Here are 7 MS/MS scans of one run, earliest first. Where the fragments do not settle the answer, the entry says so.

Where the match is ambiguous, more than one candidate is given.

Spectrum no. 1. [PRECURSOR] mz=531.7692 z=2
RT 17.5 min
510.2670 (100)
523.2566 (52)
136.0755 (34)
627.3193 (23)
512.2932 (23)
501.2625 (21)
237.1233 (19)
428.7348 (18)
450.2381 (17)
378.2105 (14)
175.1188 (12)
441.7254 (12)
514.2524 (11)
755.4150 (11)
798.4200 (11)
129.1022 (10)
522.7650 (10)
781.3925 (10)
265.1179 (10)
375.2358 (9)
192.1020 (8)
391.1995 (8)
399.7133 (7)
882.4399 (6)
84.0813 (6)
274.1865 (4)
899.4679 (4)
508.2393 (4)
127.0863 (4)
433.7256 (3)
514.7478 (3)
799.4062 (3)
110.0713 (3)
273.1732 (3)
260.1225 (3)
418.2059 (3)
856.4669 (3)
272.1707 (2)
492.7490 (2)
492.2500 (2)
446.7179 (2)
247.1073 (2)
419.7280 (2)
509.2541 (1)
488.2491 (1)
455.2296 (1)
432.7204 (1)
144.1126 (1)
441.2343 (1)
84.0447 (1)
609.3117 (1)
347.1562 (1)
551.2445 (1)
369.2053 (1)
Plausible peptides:
1. YTK(+43.01)DHTVR, probability 90%
Cleavages seen: 7 of 7
Measured neutral mass: 1061.524 Da
Order not fixed by the main ion series: none
Peak annotations: 110.0713 = imm(H); 136.0755 = imm(Y); 175.1188 = y1; 237.1233 = a2; 247.1073 = b2-18; 265.1179 = b2; 274.1865 = y2; 375.2358 = y3; 391.1995 = y6-17^2+; 399.7133 = y6^2+; 418.2059 = b3-18; 441.2343 = y7-18^2+; 441.7254 = y7-17^2+; 450.2381 = y7^2+; 512.2932 = y4; 522.7650 = p-18^2+; 523.2566 = p-17^2+; 551.2445 = b4; 609.3117 = y5-18; 627.3193 = y5; 781.3925 = y6-17; 798.4200 = y6; 882.4399 = y7-17; 899.4679 = y7

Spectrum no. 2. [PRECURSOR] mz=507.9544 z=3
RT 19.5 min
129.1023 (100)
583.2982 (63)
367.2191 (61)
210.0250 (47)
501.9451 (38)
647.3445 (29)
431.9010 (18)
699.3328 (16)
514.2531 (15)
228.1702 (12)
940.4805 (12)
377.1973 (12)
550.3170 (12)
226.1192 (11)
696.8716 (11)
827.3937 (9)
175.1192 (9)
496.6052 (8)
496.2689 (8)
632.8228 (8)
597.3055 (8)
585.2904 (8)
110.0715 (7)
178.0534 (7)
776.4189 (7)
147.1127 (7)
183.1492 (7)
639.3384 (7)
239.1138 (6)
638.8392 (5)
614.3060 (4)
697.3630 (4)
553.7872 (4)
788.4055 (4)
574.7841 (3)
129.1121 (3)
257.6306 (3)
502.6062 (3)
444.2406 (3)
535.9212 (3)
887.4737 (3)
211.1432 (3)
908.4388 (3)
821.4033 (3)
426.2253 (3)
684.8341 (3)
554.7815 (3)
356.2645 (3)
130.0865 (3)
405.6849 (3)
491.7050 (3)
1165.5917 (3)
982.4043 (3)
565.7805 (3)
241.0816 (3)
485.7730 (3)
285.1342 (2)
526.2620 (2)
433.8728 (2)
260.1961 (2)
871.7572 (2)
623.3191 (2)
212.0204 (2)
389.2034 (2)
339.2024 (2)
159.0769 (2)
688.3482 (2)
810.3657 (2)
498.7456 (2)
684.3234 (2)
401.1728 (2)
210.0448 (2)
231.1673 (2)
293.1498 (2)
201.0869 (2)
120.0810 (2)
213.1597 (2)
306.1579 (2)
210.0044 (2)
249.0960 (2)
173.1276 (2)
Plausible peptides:
1. KVKPQLQNAHAMR as its M+1 isotope, probability 99%
Cleavages seen: 11 of 12
Measured neutral mass: 1520.841 Da (M+1 peak)
Order not fixed by the main ion series: P4-Q5
Peak annotations: 110.0715 = imm(H); 129.1121 = imm(R); 175.1192 = y1; 211.1432 = b2-17; 228.1702 = b2; 257.6306 = y4^2+; 293.1498 = y5^2+; 306.1579 = y2; 339.2024 = internal-PQL; 356.2645 = b3; 377.1973 = y3; 389.2034 = y10^3+; 405.6849 = y7-17^2+; 431.9010 = y11^3+; 501.9451 = p-17^3+; 514.2531 = y4; 526.2620 = y9-17^2+; 574.7841 = y10-17^2+; 583.2982 = y10^2+; 585.2904 = y5; 638.8392 = y11-17^2+; 639.3384 = y11-17^2+ iso1; 647.3445 = y11^2+; 696.8716 = y12^2+; 699.3328 = y6; 810.3657 = y7-17; 827.3937 = y7; 940.4805 = y8; 1165.5917 = y10

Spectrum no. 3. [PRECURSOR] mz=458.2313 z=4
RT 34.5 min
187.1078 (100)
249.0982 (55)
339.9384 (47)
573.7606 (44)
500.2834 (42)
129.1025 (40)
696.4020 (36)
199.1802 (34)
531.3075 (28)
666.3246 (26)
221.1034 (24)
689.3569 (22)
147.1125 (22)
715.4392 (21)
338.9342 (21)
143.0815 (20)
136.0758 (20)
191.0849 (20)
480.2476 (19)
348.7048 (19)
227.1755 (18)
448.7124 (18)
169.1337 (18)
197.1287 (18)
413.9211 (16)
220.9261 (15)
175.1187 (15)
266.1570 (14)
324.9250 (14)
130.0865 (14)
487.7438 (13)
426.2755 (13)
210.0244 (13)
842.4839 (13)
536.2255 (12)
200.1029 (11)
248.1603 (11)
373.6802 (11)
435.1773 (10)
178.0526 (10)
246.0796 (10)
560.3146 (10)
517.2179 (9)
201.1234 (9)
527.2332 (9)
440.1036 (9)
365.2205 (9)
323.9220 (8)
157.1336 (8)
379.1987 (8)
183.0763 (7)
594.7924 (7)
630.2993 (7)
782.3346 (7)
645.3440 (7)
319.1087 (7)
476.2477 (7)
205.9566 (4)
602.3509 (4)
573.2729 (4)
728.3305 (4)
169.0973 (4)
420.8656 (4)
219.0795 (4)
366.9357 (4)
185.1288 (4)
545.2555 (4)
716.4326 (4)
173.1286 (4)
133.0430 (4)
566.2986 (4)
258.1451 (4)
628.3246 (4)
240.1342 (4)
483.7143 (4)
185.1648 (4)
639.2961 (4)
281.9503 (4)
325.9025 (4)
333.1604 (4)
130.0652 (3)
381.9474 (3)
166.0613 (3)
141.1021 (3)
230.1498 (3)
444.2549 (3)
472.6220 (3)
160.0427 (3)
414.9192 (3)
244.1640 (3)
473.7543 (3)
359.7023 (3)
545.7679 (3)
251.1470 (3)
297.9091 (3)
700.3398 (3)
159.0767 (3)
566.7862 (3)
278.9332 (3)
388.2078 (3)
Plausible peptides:
1. IHHYNMSTSLNPMRK as its M+1 isotope, probability 45%
Measured neutral mass: 1828.896 Da (M+1 peak)
Peak annotations: 129.1025 = y1-18; 130.0865 = y1-17; 136.0758 = imm(Y); 147.1125 = y1; 251.1470 = b2; 266.1570 = y4^2+; 333.1604 = b5^2+; 388.2078 = b3; 473.7543 = y8^2+; 483.7143 = b8-18^2+; 527.2332 = b9-18^2+; 531.3075 = y4; 628.3246 = y5-17; 645.3440 = y5

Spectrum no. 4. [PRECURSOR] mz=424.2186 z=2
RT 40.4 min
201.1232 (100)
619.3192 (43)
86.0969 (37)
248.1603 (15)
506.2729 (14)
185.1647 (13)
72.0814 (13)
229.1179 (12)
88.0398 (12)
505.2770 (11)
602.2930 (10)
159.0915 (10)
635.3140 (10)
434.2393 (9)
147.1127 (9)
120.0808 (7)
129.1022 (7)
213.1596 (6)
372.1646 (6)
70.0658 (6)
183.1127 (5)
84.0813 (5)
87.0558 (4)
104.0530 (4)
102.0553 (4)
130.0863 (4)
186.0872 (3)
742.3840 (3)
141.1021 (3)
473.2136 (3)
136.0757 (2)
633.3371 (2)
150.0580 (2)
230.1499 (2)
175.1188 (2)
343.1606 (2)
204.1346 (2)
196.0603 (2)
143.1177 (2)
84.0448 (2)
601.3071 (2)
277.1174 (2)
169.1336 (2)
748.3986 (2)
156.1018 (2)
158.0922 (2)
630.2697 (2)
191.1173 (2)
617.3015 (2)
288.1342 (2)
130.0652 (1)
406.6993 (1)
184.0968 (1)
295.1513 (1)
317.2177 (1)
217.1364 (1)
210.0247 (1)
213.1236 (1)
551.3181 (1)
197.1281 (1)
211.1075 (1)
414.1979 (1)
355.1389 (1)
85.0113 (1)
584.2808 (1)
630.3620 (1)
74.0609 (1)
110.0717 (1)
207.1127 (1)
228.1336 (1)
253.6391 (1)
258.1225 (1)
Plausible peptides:
1. DLNAWTK, probability 98%
Cleavages seen: 5 of 6
Measured neutral mass: 846.423 Da
Order not fixed by the main ion series: D1-L2
Peak annotations: 74.0609 = imm(T); 84.0813 = imm(K-17); 86.0969 = imm(L/I); 87.0558 = imm(N); 88.0398 = a1; 129.1022 = y1-18; 130.0863 = y1-17; 147.1127 = y1; 158.0922 = internal-NA-28; 159.0915 = imm(W); 186.0872 = internal-NA; 201.1232 = a2; 211.1075 = b2-18; 228.1336 = internal-LN; 229.1179 = b2; 230.1499 = y2-18; 248.1603 = y2; 258.1225 = internal-AW; 288.1342 = internal-WT; 343.1606 = b3; 372.1646 = internal-NAW; 414.1979 = b4; 434.2393 = y3; 473.2136 = internal-NAWT; 505.2770 = y4; 601.3071 = y5-18; 602.2930 = y5-17; 619.3192 = y5

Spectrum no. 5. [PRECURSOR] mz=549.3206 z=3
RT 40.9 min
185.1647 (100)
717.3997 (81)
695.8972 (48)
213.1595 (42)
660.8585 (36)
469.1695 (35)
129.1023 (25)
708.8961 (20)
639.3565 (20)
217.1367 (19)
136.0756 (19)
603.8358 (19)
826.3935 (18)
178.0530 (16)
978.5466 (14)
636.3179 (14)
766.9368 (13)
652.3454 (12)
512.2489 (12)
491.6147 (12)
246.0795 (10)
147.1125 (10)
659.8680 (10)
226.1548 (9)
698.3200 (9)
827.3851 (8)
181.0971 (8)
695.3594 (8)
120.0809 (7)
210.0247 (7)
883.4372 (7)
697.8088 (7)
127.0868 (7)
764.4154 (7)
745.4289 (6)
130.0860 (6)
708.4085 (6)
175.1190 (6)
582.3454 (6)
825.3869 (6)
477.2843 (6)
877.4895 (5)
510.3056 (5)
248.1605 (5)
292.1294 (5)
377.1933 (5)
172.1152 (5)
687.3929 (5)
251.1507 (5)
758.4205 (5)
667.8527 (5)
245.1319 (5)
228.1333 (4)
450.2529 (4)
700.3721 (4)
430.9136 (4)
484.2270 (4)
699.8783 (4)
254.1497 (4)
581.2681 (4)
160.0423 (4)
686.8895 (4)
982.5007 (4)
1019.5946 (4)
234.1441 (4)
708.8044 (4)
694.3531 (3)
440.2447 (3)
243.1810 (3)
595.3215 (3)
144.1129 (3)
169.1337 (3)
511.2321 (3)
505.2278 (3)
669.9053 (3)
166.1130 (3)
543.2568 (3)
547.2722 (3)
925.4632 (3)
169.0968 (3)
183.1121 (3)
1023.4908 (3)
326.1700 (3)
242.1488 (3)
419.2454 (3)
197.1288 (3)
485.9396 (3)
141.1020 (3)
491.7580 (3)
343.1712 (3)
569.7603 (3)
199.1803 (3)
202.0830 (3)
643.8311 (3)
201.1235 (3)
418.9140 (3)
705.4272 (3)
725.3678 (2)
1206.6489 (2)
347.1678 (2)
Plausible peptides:
1. LVINGK(+43.01)TLKGETTTK, probability 90%
Cleavages seen: 11 of 14
Measured neutral mass: 1644.940 Da
Order not fixed by the main ion series: G5-K6, G10-E11
Peak annotations: 129.1023 = y1-18; 130.0860 = y1-17; 147.1125 = y1; 185.1647 = a2; 213.1595 = b2; 228.1333 = internal-IN; 248.1605 = y2; 343.1712 = internal-NGK(+43.01); 450.2529 = y4; 595.3215 = y11-17^2+; 603.8358 = y11^2+; 636.3179 = y6; 652.3454 = y12-17^2+; 660.8585 = y12^2+; 708.8961 = y13-17^2+; 717.3997 = y13^2+; 758.4205 = y14-17^2+; 764.4154 = y7; 766.9368 = y14^2+; 877.4895 = y8; 978.5466 = y9

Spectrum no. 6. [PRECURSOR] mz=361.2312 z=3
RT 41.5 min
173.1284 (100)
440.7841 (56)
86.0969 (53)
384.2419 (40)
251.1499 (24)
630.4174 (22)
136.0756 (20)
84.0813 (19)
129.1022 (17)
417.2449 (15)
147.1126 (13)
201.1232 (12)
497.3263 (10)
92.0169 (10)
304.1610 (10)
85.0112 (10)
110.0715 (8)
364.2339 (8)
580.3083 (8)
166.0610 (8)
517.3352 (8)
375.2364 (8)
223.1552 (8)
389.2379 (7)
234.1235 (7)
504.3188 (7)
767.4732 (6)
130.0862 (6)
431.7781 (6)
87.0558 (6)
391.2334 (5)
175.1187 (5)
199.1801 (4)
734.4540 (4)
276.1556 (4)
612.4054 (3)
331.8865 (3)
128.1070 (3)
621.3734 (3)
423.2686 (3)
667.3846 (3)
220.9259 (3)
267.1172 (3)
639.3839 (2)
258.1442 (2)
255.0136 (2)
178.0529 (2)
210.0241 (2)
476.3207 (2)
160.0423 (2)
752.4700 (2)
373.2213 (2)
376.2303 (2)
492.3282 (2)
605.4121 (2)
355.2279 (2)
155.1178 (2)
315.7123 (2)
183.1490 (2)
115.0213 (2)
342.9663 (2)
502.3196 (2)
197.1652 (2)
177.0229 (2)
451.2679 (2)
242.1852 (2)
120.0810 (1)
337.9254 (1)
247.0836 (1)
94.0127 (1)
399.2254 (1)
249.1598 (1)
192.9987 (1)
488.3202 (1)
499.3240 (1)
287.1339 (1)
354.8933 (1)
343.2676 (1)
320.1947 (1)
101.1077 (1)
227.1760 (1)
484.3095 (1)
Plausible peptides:
1. SLLHIKLEK as its M+1 isotope, probability 99%
Cleavages seen: 8 of 8
Measured neutral mass: 1080.672 Da (M+1 peak)
Order not fixed by the main ion series: none
Peak annotations: 84.0813 = imm(K-17); 86.0969 = imm(L/I); 101.1077 = imm(K); 110.0715 = imm(H); 129.1022 = y1-18; 130.0862 = y1-17; 147.1126 = y1; 173.1284 = a2; 199.1801 = internal-LL-28; 201.1232 = b2; 223.1552 = internal-LH-28; 227.1760 = internal-LL; 242.1852 = internal-IK; 251.1499 = internal-LH; 258.1442 = y2-18; 276.1556 = y2; 315.7123 = y5^2+; 331.8865 = y8^3+; 354.8933 = p-18^3+; 355.2279 = p-18^3+ iso1; 364.2339 = internal-LLH; 375.2364 = y6-18^2+; 384.2419 = y6^2+; 389.2379 = y3; 423.2686 = a4; 431.7781 = y7-18^2+; 440.7841 = y7^2+; 451.2679 = b4; 484.3095 = internal-IKLE; 488.3202 = y8-18^2+; 492.3282 = internal-LHIK; 497.3263 = y8^2+; 499.3240 = y4-18; 517.3352 = y4; 612.4054 = y5-18; 630.4174 = y5; 767.4732 = y6

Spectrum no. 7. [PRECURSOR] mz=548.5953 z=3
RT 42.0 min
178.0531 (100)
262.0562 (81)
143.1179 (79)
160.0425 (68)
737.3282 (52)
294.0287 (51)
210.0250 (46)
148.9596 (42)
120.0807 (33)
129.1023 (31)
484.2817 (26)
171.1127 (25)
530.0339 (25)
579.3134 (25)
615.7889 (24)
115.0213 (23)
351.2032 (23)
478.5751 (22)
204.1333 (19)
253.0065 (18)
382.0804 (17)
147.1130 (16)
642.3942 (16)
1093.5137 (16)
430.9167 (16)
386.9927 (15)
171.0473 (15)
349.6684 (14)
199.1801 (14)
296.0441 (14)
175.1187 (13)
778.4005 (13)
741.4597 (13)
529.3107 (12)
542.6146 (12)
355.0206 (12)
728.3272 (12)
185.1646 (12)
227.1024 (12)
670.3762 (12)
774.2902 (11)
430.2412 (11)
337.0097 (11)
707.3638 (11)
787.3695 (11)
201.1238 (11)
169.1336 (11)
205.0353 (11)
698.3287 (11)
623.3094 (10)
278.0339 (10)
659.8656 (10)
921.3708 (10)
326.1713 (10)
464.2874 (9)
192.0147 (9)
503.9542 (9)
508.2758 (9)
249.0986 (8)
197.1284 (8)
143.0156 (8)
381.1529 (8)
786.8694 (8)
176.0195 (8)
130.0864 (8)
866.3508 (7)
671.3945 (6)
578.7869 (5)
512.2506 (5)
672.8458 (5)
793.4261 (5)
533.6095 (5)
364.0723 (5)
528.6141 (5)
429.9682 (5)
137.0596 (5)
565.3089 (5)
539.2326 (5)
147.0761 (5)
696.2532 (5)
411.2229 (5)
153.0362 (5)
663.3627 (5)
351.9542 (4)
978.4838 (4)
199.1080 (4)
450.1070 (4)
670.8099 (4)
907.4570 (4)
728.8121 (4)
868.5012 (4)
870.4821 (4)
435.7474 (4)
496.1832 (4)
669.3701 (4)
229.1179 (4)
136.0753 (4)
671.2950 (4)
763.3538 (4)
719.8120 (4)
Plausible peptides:
1. AVDQHN(+0.98)AEAQDIFGK, probability 98%
Cleavages seen: 13 of 14
Measured neutral mass: 1642.764 Da
Order not fixed by the main ion series: D3-Q4
Peak annotations: 120.0807 = imm(F); 129.1023 = y1-18; 130.0864 = y1-17; 143.1179 = a2; 147.1130 = y1; 171.1127 = b2; 204.1333 = y2; 351.2032 = y3; 381.1529 = internal-DQH; 464.2874 = y4; 579.3134 = y5; 615.7889 = y11^2+; 670.8099 = y12-18^2+; 671.2950 = y12-17^2+; 707.3638 = y6; 728.3272 = y13-18^2+; 728.8121 = y13-17^2+; 737.3282 = b7; 778.4005 = y7; 786.8694 = y14^2+; 787.3695 = y14^2+ iso1; 866.3508 = b8; 907.4570 = y8; 978.4838 = y9; 1093.5137 = y10

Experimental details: The sample is from Homo sapiens. The proteins had been digested by trypsin. Spectra from Q Exactive, fragmentation method HCD.